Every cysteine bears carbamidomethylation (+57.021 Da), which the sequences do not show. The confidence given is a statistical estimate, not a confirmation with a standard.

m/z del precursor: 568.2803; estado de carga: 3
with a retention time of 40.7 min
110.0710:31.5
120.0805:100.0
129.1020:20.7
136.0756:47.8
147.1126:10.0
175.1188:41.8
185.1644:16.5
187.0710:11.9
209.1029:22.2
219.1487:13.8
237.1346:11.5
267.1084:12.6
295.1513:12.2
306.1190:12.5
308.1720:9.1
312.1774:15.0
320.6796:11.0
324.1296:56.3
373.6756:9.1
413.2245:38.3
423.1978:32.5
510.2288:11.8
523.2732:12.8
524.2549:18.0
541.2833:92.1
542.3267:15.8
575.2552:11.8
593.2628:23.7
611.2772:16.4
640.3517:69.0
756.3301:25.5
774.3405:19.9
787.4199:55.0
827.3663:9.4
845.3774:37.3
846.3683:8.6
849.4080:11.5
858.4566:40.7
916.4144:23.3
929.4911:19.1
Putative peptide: ADHVSTYAAFVQTHR - 0.99
PTMs: none | Chemical formula: C75H111N23O23 | Monoisotopic mass: 1701.8223 Da | Precursor mass error: -1.9 ppm | Intensity explained: 85% | Protein match: HLA class II histocompatibility antigen, DP alpha 1 chain (HLA-DPA1, P20036) | Location: 34-48 | Protein's organism: Homo sapiens | Neutral mass: 1701.819 Da | Order taken from the database: A1-D2
Assignments: 110.07 = imm H | 120.08 = imm F | 136.08 = imm Y | 175.12 = y1 | 187.07 = b2 | 237.13 = internal HV | 295.15 = y2-NH3 | 306.12 = b3-H2O | 312.18 = y2 | 320.68 = y5 2+ | 324.13 = b3 | 413.22 = y3 | 423.20 = b4 | 510.23 = b5 | 523.27 = y4-H2O | 524.25 = y4-NH3 | 541.28 = y4 | 593.26 = b6-H2O | 611.28 = b6 | 640.35 = y5 | 756.33 = b7-H2O | 774.34 = b7 | 787.42 = y6 | 827.37 = b8-H2O | 845.38 = b8 | 858.46 = y7 | 916.41 = b9 | 929.49 = y8

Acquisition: The analysed material came from Homo sapiens. Recorded for this sample: clinical group: histologically normal; time: adult; material: CD8+ T cells; extract: basic reversed-phase peptide fractionation; method: basic reversed-phase fractionation, LTQ Orbitrap Elite; fraction: 16. The protease used was trypsin. Fragmentation: HCD.